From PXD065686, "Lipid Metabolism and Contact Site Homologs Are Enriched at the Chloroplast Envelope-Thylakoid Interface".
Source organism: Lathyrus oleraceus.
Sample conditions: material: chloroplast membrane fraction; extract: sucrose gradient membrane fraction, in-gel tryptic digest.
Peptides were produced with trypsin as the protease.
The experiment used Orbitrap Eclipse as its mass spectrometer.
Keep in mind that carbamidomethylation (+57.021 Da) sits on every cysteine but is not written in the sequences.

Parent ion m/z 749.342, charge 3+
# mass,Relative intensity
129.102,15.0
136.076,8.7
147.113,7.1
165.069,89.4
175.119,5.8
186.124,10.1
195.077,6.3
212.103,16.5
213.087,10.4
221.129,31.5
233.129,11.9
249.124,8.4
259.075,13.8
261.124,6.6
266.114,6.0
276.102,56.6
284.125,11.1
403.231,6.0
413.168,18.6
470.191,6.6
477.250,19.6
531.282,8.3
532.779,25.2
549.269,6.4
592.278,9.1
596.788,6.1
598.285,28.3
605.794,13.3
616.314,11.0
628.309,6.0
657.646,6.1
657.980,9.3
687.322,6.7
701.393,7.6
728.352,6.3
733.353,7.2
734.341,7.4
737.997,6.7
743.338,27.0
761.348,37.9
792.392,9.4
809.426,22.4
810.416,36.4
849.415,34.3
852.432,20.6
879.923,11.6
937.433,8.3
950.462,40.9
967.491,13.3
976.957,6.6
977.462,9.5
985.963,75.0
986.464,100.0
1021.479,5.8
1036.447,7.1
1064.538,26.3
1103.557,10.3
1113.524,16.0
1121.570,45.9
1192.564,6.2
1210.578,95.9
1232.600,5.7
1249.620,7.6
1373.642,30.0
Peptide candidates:
1. M(+15.99)QPDAEGKYPYTGSLDCAVK (99%)
Matched intensity: 62%; From protein: Uncharacterized protein (KIW84_071829, A0A9D4ZU85); Neutral mass: 2245.004 Da; Stretches of unproven order: M1-Q2, A5-K8, S14-L15, C17-V19
Annotation: 147.113 -> y1; 477.250 -> y4; 592.278 -> y5; 792.392 -> y7; 849.415 -> y8; 950.462 -> y9; 1113.524 -> y10; 1210.578 -> y11; 605.794 -> y11(2+); 1373.642 -> y12; 687.322 -> y12(2+); 879.923 -> y16(2+); 937.433 -> y17(2+); 985.963 -> y18(2+); 657.646 -> y18(3+); 276.102 -> b2; 1036.447 -> b9; 129.102 -> y1-H2O; 1192.564 -> y11-H2O; 596.788 -> y11-H2O(2+); 976.957 -> y18-H2O(2+); 212.103 -> b2-CH4SO; 259.075 -> b2-NH3; 743.338 -> parent-H2O(3+); 186.124 -> GK internal; 213.087 -> PD internal; 233.129 -> YP-CO internal; 261.124 -> YP internal; 284.125 -> PDA internal; 413.168 -> PDAE internal; 470.191 -> PDAEG internal; 598.285 -> PDAEGK internal; 136.076 -> immonium Y; 657.980 -> y18(3+) isotope; 977.462 -> y18-H2O(2+) isotope; 986.464 -> y18(2+) isotope